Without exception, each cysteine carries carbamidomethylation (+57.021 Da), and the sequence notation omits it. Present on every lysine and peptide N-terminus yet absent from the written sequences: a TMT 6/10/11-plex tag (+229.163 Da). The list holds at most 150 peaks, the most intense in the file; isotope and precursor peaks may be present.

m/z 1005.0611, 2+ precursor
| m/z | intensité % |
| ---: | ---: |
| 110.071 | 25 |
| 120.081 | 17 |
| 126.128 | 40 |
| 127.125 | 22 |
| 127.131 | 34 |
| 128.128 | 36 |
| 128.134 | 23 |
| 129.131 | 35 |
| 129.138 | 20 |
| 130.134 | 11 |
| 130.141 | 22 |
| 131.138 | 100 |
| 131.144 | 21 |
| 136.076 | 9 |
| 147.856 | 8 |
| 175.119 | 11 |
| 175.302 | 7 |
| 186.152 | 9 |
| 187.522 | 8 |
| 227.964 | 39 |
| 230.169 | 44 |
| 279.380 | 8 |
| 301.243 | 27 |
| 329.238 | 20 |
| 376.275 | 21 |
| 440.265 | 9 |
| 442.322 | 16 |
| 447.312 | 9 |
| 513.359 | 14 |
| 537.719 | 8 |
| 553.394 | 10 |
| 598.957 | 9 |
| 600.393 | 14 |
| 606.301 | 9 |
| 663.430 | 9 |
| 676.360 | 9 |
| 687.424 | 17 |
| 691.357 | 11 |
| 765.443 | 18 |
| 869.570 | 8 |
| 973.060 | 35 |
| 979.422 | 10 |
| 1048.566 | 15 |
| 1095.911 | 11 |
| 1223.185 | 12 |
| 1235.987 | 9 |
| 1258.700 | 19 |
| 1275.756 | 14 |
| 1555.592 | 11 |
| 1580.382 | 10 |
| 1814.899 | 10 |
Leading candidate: VLASSPIM[Oxidation]EAFGNAK, 99%
Molecular formula: C84[13C]8H151N19[15N]2O26S; Error: +0.4 ppm; Explained intensity: 69%; Backbone bonds with an ion: 8 of 14; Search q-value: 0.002; Order not shown by the fragments: P6-A10, F11-N13
Identified fragments:
| m/z | ion |
|---|---|
| 120.081 | imm(F) |
| 126.128 | reporter |
| 127.125 | reporter |
| 127.131 | reporter |
| 128.128 | reporter |
| 128.134 | reporter |
| 129.131 | reporter |
| 129.138 | reporter |
| 130.134 | reporter |
| 130.141 | reporter |
| 131.138 | reporter |
| 131.144 | reporter |
| 230.169 | tag ion |
| 301.243 | a1+ |
| 329.238 | b1+ |
| 376.275 | y1+ |
| 442.322 | b2+ |
| 447.312 | y2+ |
| 513.359 | b3+ |
| 600.393 | b4+ |
| 687.424 | b5+ |
| 765.443 | y5+ |
| 973.060 | precursor-CH4SO++ |
| 1048.566 | y8-CH4SO+ |
| 1258.700 | y10-CH4SO+ |

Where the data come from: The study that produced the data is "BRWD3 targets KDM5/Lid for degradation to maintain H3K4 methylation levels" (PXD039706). Source organism: Drosophila melanogaster. The sample: material: embryos; time: 18-24 h after egg laying; extract: anti-HA immunoprecipitation; mixed conditions: BRWD3-HA IP and Oregon-R control IP, 3 replicates each. Protein digestion was performed with trypsin. Recorded with HCD fragmentation (instrument: Orbitrap Fusion).